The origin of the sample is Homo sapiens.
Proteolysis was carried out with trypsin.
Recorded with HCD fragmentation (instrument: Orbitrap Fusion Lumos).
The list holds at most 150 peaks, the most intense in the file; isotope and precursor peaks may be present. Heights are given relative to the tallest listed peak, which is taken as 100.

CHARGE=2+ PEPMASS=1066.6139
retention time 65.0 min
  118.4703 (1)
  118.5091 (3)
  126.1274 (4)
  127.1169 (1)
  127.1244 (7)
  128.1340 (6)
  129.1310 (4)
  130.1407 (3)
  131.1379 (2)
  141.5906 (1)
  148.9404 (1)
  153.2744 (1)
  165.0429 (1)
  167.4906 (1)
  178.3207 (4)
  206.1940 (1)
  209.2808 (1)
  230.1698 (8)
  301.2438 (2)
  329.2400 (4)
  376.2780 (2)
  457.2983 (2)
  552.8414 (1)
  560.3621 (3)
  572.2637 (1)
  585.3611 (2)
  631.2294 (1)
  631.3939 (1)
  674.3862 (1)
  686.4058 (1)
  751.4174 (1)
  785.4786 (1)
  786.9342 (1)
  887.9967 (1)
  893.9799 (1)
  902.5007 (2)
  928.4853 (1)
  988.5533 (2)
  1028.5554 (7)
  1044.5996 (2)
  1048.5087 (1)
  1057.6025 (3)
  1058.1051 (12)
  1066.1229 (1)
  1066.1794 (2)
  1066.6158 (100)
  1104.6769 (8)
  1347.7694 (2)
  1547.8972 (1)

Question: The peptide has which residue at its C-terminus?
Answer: The residue is lysine (K).

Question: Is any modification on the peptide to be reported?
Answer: Yes, report a TMT 6/10/11-plex tag on the N-terminus and a TMT 6/10/11-plex tag on K15.

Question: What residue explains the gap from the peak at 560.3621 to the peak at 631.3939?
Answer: The gap comes to 71.0318. The residue that fits is alanine (A), residue mass 71.0371.

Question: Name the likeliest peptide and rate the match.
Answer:
1. [TMT6plex]-VQQTVQDLFGRAPSK[TMT6plex] | 99%

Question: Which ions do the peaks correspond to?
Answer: 126.1274 -> reporter, 127.1244 -> reporter, 128.1340 -> reporter, 129.1310 -> reporter, 130.1407 -> reporter, 131.1379 -> reporter, 230.1698 -> cleaved tag, 301.2438 -> a1, 329.2400 -> b1, 376.2780 -> y1, 457.2983 -> b2, 552.8414 -> y8++, 560.3621 -> y3, 585.3611 -> b3, 631.3939 -> y4, 674.3862 -> y10++, 686.4058 -> b4, 751.4174 -> b11++, 785.4786 -> b5, 786.9342 -> b12++, 893.9799 -> y14-NH3++, 902.5007 -> y14++, 1028.5554 -> b7, 1057.6025 -> precursor-H2O++, 1058.1051 -> precursor-NH3++, 1066.6158 -> precursor++, 1104.6769 -> y8, 1347.7694 -> y10, 1547.8972 -> y12

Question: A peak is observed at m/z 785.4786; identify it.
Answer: The identity of the m/z 785.4786 peak is b5: the first 5 residues (VQQTV), charge 1+.

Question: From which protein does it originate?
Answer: Stress-70 protein, mitochondrial (HSPA9, P38646), residues 395 to 409.

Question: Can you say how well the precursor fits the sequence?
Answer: Calculated m/z: 1066.6150; error: -1.1 ppm.